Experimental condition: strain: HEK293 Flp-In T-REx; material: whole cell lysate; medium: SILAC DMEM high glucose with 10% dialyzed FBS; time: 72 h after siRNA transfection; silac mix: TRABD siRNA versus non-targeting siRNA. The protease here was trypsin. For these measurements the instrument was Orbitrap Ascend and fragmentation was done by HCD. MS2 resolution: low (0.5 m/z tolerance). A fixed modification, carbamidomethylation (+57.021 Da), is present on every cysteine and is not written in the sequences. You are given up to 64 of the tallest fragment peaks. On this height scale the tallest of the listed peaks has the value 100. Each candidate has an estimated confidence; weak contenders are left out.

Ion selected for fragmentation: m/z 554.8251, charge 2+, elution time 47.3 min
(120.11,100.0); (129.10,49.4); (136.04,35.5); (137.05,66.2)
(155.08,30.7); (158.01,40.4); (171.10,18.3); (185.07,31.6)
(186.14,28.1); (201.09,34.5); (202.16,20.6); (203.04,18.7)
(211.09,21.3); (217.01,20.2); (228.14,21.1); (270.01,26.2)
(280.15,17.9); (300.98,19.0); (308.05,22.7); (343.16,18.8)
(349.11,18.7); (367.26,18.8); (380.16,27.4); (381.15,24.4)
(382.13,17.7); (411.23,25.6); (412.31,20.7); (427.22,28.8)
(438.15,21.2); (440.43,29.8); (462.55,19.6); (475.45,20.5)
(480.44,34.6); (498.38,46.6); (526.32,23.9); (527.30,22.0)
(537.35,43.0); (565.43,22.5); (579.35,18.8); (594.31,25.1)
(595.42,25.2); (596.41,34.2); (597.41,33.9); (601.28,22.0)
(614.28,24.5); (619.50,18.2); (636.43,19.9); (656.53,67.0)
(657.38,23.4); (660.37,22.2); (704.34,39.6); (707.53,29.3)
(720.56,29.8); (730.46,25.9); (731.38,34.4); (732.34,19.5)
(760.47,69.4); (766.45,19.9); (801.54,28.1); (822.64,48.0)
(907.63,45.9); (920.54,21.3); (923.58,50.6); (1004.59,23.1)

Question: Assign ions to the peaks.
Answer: 155.08 = y1 +K(+8.01), 367.26 = y3 +VL, 480.44 = y4 +I, 537.35 = y5 +G, 636.43 = y6 +V, 707.53 = y7 +A, 822.64 = y8 +D, 923.58 = y9 +T, 462.55 = y9(2+), 186.14 = b2 +NA, 137.05 = y1-H2O, 619.50 = y6-NH3, 158.01 = a2

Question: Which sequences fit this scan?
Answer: NATDAVGIVLK(+8.01)
How sure: 0.99
Competing matches: none found

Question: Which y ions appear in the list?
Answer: y1, y3, y4, y5, y6, y7, y8 and y9.

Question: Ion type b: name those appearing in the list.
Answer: b2.

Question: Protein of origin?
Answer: Small ribosomal subunit protein mS29 (DAP3, P51398), residues 235 to 245.

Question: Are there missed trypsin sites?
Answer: No missed cleavages.